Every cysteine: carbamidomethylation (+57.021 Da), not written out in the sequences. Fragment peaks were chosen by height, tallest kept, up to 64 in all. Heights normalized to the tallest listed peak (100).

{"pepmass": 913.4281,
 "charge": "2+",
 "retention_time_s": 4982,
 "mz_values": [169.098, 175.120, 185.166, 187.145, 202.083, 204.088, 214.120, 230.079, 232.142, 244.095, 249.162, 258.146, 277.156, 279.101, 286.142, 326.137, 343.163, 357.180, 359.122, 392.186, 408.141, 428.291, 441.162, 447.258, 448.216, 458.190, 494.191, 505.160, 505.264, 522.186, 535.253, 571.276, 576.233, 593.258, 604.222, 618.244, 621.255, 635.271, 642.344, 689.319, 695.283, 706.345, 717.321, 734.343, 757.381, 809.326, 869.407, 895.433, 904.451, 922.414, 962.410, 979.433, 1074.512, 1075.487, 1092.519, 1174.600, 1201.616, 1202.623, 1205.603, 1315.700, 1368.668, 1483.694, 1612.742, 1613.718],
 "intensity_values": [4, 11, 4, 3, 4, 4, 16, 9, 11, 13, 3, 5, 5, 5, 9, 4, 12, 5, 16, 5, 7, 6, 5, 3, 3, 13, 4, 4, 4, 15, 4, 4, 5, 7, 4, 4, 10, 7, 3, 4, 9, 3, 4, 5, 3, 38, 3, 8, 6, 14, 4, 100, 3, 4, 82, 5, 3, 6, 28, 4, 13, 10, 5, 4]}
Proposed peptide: VNEDYILGINCSSEGR (confident)
Modified residues: only the fixed ones
Molecular formula: C75H120N22O29S
Monoisotopic mass: 1824.8312 Da
Mass error: +5.7 ppm
Protein: Uncharacterized protein (A0A8R2M8Z2)
Residues: 137-152
Precursor neutral mass: 1824.842 Da
Ions assigned:
175.120: y(1) +R
232.142: y(2) +G
448.216: y(4) +SE
535.253: y(5) +S
695.283: y(6) +C
809.326: y(7) +N
922.414: y(8) +I
979.433: y(9) +G
1092.519: y(10) +L
1205.603: y(11) +I
1368.668: y(12) +Y
1483.694: y(13) +D
1612.742: y(14) +E
214.120: b(2) +VN
343.163: b(3) +E
458.190: b(4) +D
621.255: b(5) +Y
734.343: b(6) +I
904.451: b(8) +LG
962.410: y(9)-NH3
1074.512: y(10)-H2O
1075.487: y(10)-NH3
326.137: b(3)-NH3
441.162: b(4)-NH3
717.321: b(6)-NH3
593.258: a(5)
706.345: a(6)
244.095: internal NE
249.162: internal YI-CO
277.156: internal YI
279.101: internal DY
359.122: internal NED
392.186: internal DYI
408.141: internal EDY
522.186: internal NEDY

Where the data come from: Source organism: Bombyx mori. Sample details: material: whole animal; time: egg, freshly laid (white); stage: egg. The protein sample was treated with trypsin for digestion. Fragment spectra were generated by HCD and measured on Orbitrap Exploris 480.